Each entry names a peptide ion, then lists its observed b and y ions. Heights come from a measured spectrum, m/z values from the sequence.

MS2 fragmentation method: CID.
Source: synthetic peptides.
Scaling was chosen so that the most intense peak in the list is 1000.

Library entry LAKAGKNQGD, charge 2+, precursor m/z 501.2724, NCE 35
- (134.045,2) <y1>
- (185.128,54) <b2>
- (191.066,26) <y2>
- (221.145,13) <b5++>
- (281.135,3) <y5++>
- (285.192,22) <b6++>
- (313.223,66) <b3>
- (319.125,15) <y3>
- (342.214,37) <b7++>
- (345.164,23) <y7++>
- (384.261,317) <b4>
- (406.243,207) <b8++>
- (409.212,1000) <y8++>
- (433.168,115) <y4>
- (434.754,454) <b9++>
- (441.282,64) <b5>
- (444.730,215) <y9++>
- (561.263,55) <y5>
- (569.377,126) <b6>
- (618.284,552) <y6>
- (683.420,56) <b7>
- (689.321,699) <y7>
- (811.478,78) <b8>
- (817.416,129) <y8>
- (868.500,55) <b9>
- (888.453,34) <y9>

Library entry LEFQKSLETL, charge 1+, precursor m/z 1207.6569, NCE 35
- (362.192,1) <y3>
- (390.202,26) <b3>
- (475.276,4) <y4>
- (518.261,126) <b4>
- (562.308,2) <y5>
- (646.356,196) <b5>
- (690.403,180) <y6>
- (733.388,432) <b6>
- (818.462,81) <y7>
- (846.472,360) <b7>
- (965.530,280) <y8>
- (975.515,1000) <b8>
- (1076.562,692) <b9>
- (1094.573,46) <y9>

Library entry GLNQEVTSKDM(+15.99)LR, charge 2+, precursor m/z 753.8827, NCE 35
- (285.156,36) <b3>
- (288.203,33) <y2>
- (383.200,24) <y6++>
- (413.214,43) <b4>
- (433.724,11) <y7++>
- (435.238,219) <y3>
- (479.254,17) <b9++>
- (483.258,27) <y8++>
- (542.257,115) <b5>
- (550.265,309) <y4>
- (610.285,19) <b11++>
- (611.808,129) <y10++>
- (641.325,112) <b6>
- (666.827,12) <b12++>
- (668.830,552) <y11++>
- (678.360,203) <y5>
- (725.372,111) <y12++>
- (742.373,52) <b7>
- (765.392,316) <y6>
- (829.405,42) <b8>
- (866.440,1000) <y7>
- (957.500,32) <b9>
- (965.508,643) <y8>
- (1072.527,323) <b10>
- (1094.551,312) <y9>
- (1219.562,21) <b11>
- (1222.610,53) <y10>
- (1332.646,45) <b12>
- (1336.653,22) <y11>

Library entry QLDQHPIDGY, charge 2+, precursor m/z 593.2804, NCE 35
- (182.081,341) <y1>
- (239.103,589) <y2>
- (242.150,166) <b2>
- (354.130,626) <y3>
- (357.177,116) <b3>
- (360.177,16) <b6++>
- (415.196,57) <y7++>
- (467.214,83) <y4>
- (472.709,333) <y8++>
- (474.233,287) <b8++>
- (485.235,139) <b4>
- (502.743,545) <b9++>
- (529.251,52) <y9++>
- (564.266,1000) <y5>
- (622.294,321) <b5>
- (701.325,308) <y6>
- (719.347,7) <b6>
- (829.384,262) <y7>
- (832.431,264) <b7>
- (944.411,546) <y8>
- (947.458,129) <b8>
- (1004.480,90) <b9>
- (1057.495,57) <y9>

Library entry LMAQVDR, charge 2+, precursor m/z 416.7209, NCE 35
- (175.119,13) <y1>
- (245.132,248) <b2>
- (259.140,1) <y4++>
- (290.146,5) <y2>
- (294.659,10) <y5++>
- (316.169,43) <b3>
- (360.179,32) <y6++>
- (389.214,25) <y3>
- (444.228,1) <b4>
- (517.273,143) <y4>
- (543.296,2) <b5>
- (588.310,1000) <y5>
- (658.323,4) <b6>
- (719.350,48) <y6>

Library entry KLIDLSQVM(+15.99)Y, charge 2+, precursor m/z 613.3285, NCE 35
- (182.081,38) <y1>
- (242.186,19) <b2>
- (292.194,3) <b5++>
- (329.117,481) <y2>
- (355.270,188) <b3>
- (428.185,228) <y3>
- (449.274,55) <b8++>
- (470.297,111) <b4>
- (522.792,1000) <b9++>
- (556.244,134) <y4>
- (583.381,751) <b5>
- (643.276,574) <y5>
- (670.413,184) <b6>
- (756.360,85) <y6>
- (798.472,229) <b7>
- (871.387,235) <y7>
- (897.540,779) <b8>
- (984.471,38) <y8>
- (1044.576,347) <b9>
- (1097.555,1) <y9>

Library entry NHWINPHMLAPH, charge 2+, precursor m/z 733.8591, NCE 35
- (252.109,293) <b2>
- (253.130,252) <y2>
- (324.167,133) <y3>
- (353.179,25) <y6++>
- (381.688,13) <b6++>
- (401.705,6) <y7++>
- (437.251,129) <y4>
- (438.188,463) <b3>
- (450.217,70) <b7++>
- (515.269,33) <y9++>
- (515.737,33) <b8++>
- (551.273,317) <b4>
- (568.291,226) <y5>
- (572.279,40) <b9++>
- (607.798,97) <b10++>
- (656.324,237) <b11++>
- (665.315,611) <b5>
- (676.838,656) <y11++>
- (705.350,590) <y6>
- (762.368,66) <b6>
- (802.403,524) <y7>
- (899.427,129) <b7>
- (916.446,606) <y8>
- (1029.530,658) <y9>
- (1030.468,192) <b8>
- (1143.552,279) <b9>
- (1214.589,1000) <b10>
- (1215.609,955) <y10>
- (1311.641,36) <b11>
- (1352.668,59) <y11>

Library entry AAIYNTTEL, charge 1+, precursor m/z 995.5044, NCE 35
- (362.192,24) <y3>
- (419.229,26) <b4>
- (463.240,23) <y4>
- (533.272,83) <b5>
- (577.283,113) <y5>
- (634.320,184) <b6>
- (735.367,220) <b7>
- (740.346,295) <y6>
- (853.430,106) <y7>
- (864.410,1000) <b8>
- (924.467,3) <y8>